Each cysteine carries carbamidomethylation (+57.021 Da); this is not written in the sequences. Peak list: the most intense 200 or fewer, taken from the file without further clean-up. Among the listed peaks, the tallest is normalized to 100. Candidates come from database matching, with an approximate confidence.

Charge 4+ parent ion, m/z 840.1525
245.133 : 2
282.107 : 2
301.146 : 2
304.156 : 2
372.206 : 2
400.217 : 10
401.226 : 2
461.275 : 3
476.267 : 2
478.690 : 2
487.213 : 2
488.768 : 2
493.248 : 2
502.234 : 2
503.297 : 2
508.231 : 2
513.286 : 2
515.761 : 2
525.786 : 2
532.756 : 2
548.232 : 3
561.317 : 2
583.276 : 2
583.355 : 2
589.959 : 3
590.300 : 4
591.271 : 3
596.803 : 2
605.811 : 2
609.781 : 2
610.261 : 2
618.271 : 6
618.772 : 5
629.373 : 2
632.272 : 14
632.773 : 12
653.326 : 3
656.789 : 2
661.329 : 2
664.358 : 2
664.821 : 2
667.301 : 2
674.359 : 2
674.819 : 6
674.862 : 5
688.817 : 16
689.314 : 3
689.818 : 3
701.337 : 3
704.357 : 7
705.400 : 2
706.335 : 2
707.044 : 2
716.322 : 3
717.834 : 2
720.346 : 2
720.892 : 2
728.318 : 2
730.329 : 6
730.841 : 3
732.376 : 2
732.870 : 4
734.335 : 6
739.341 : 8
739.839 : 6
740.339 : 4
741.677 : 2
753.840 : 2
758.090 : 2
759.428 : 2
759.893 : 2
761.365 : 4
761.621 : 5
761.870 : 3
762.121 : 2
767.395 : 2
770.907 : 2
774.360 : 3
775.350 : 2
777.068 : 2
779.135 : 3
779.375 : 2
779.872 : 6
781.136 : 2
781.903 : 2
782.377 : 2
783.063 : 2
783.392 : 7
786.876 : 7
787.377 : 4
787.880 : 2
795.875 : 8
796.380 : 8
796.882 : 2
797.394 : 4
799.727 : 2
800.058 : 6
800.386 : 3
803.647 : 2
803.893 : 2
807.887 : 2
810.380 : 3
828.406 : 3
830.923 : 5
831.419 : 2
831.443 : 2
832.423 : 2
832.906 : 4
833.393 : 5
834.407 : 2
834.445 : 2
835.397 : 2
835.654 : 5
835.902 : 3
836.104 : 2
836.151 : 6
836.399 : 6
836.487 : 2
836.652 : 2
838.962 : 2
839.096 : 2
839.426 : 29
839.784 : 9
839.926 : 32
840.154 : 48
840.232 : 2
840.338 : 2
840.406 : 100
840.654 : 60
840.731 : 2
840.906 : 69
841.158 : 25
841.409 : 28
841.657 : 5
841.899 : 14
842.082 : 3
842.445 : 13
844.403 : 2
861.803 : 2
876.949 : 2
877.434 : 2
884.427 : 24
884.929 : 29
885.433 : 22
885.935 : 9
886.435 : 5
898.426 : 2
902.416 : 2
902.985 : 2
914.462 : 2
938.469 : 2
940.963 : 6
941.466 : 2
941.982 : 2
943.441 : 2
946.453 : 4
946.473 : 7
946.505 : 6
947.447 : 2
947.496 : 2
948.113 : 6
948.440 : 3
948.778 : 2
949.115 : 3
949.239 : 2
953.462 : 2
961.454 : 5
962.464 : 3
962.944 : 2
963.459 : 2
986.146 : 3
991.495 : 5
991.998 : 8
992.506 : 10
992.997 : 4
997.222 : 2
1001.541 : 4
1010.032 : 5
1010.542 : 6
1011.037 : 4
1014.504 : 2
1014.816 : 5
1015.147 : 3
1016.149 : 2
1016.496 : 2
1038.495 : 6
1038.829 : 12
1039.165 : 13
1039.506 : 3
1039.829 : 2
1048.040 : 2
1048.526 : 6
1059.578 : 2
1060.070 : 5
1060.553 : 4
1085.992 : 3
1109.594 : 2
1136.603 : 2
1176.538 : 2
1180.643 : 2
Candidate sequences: {"MIASLHDENNHITIPGFYDKVEELSAEER": "fairly confident"}
Monoisotopic mass: 3356.5983 Da
Mass error: -5.2 ppm
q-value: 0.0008
Measured neutral mass: 3356.581 Da
Order not shown by the fragments: M1-I2, S4-L5, D7-N9, N10-H11, T13-I14, F17-E22, S25-E27, E28-R29
Peaks accounted for:
| m/z | ion |
|---|---|
| 245.133 | b2 |
| 304.156 | y2 |
| 487.213 | y4-NH3 |
| 591.271 | y5 |
| 704.357 | y6 |
| 730.329 | b13-NH3++ |
| 761.365 | y26++++ |
| 761.621 | y26++++ 13C |
| 761.870 | y26++++ 13C2 |
| 762.121 | y26++++ 13C3 |
| 783.063 | y20+++ |
| 786.876 | b14-NH3++ |
| 787.377 | b14-NH3++ 13C |
| 787.880 | b14-NH3++ 13C2 |
| 807.887 | y13++ |
| 833.393 | y7 |
| 835.397 | b15-NH3++ |
| 835.654 | p-H2O++++ |
| 835.902 | p-NH3++++ |
| 836.151 | p-NH3++++ 13C |
| 836.399 | y14++ |
| 840.154 | p++++ |
| 840.406 | p++++ 13C |
| 840.654 | p++++ 13C2 |
| 840.906 | p++++ 13C3 |
| 884.929 | y15++ |
| 885.433 | y15++ 13C |
| 885.935 | y15++ 13C2 |
| 886.435 | y15++ 13C3 |
| 902.416 | y23+++ |
| 948.113 | y24+++ |
| 948.440 | y24+++ 13C |
| 948.778 | y24+++ 13C2 |
| 949.115 | y24+++ 13C3 |
| 991.998 | y17++ |
| 992.506 | y17++ 13C |
| 1014.816 | y26+++ |
| 1015.147 | y26+++ 13C |
| 1038.495 | y27+++ |
| 1038.829 | y27+++ 13C |
| 1039.165 | y27+++ 13C2 |
| 1039.506 | y27+++ 13C3 |
| 1048.526 | y18++ |

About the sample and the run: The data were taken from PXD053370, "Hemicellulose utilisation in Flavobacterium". The sample originates from Flavobacterium sp. F52. Proteins were digested with trypsin. Acquisition was done on Orbitrap Fusion.